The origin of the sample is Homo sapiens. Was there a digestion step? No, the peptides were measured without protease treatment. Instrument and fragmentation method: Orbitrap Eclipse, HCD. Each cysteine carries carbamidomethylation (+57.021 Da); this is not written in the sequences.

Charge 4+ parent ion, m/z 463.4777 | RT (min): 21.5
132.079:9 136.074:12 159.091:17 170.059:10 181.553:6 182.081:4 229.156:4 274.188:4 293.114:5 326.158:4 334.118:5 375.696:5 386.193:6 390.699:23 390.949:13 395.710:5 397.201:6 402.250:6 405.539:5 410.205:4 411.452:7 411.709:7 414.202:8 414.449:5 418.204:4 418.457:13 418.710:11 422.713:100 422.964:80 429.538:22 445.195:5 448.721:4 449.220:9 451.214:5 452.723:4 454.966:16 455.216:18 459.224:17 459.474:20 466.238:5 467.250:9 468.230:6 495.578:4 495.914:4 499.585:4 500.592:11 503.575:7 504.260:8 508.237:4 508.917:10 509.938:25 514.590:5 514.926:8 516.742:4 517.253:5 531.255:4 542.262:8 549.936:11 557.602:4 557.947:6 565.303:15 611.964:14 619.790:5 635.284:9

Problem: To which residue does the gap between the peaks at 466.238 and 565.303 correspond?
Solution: Subtraction gives 99.065, which matches the residue mass of valine (V) (99.068).

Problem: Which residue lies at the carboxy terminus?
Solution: Y, tyrosine.

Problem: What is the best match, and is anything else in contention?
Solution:
1. WRNRCQNRDVRQY: 99%

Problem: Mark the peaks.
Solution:
| m/z | ion |
|---|---|
| 136.074 | immonium Y |
| 159.091 | immonium W |
| 182.081 | y1 |
| 293.114 | y2-NH3 |
| 326.158 | b2-NH3 |
| 410.205 | y6-NH3++ |
| 429.538 | b9+++ |
| 445.195 | internal RCQ |
| 449.220 | y3-NH3 |
| 451.214 | b6++ |
| 459.224 | p-NH3++++ |
| 459.474 | p-NH3++++ M+1 |
| 466.238 | y3 |
| 503.575 | y11+++ |
| 508.237 | b7++ |
| 514.590 | b11+++ |
| 514.926 | b11+++ M+1 |
| 531.255 | y8-NH3++ |
| 565.303 | y4 |
| 619.790 | y9++ |
| 635.284 | b9-NH3++ |

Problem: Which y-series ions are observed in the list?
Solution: y1, y3, y4, y9 and y11.